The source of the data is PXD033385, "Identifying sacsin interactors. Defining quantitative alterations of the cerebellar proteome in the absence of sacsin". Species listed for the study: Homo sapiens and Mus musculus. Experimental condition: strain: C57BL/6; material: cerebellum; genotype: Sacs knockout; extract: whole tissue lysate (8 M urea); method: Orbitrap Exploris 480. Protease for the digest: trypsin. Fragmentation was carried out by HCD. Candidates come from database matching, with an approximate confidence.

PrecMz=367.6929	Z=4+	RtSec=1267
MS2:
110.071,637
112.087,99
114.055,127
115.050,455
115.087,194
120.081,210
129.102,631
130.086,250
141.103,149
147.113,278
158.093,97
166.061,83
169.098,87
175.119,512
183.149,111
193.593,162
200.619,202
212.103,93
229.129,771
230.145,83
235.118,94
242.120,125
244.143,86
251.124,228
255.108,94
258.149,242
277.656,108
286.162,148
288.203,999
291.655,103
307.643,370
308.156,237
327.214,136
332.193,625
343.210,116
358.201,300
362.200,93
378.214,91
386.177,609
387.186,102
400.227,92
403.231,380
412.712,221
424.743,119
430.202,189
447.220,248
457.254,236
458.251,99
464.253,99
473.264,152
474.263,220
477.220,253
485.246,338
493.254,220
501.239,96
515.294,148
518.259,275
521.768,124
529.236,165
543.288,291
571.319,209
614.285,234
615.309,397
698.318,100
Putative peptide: TRDGLTPLHC(cam)AAR, near certain, 99%
Calculated monoisotopic mass: 1466.7412 Da; Matched intensity: 26%; Backbone bonds with an ion: 6 of 12; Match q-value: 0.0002; Neutral mass: 1466.742 Da; Residues whose order the peaks leave open: T1-G4, P7-L8, C10-A12
Identified fragments:
- immonium H, 110.07
- immonium R-NH3, 112.09
- y1-NH3, 158.09
- y1, 175.12
- y2-NH3, 229.13
- y5++, 307.64
- internal DGLT, 387.19
- y7++, 412.71
- b4, 430.20
- y4, 477.22
- a5, 515.29
- b5, 543.29
- y5, 614.29